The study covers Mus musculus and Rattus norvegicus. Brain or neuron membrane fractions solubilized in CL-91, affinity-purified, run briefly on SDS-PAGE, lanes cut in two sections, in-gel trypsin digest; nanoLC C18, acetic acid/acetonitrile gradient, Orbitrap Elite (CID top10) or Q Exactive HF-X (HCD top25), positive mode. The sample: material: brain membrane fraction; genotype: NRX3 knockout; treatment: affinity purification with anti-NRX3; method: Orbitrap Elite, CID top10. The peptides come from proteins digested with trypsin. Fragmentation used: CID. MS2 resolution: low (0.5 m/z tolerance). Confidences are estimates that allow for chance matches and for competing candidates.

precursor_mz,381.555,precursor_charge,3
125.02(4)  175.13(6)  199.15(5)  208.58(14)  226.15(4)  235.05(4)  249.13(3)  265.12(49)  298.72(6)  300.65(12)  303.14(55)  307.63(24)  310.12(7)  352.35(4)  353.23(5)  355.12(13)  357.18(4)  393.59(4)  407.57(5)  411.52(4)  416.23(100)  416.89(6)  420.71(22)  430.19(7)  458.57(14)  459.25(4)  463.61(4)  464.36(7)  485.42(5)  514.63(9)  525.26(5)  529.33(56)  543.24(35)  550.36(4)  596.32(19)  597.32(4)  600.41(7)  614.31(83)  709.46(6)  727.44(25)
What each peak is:
y1 175.13
y2 303.14
y3 416.23
y3^2 208.58
y4 529.33
y4^2 265.12
y5 600.41
y5^2 300.65
y6^2 357.18
b4 430.19
b5 543.24
b6 614.31
b6^2 307.63
b7 727.44
b8^2 420.71
b5-H2O 525.26
b6-H2O 596.32
b6-H2O^2 298.72
b7-H2O^2 355.12
Hits:
1. QATELALLQR (confidence 99%)
Calculated monoisotopic mass: 1141.6455 Da
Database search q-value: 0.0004
Residues the ladder does not order: Q1-E4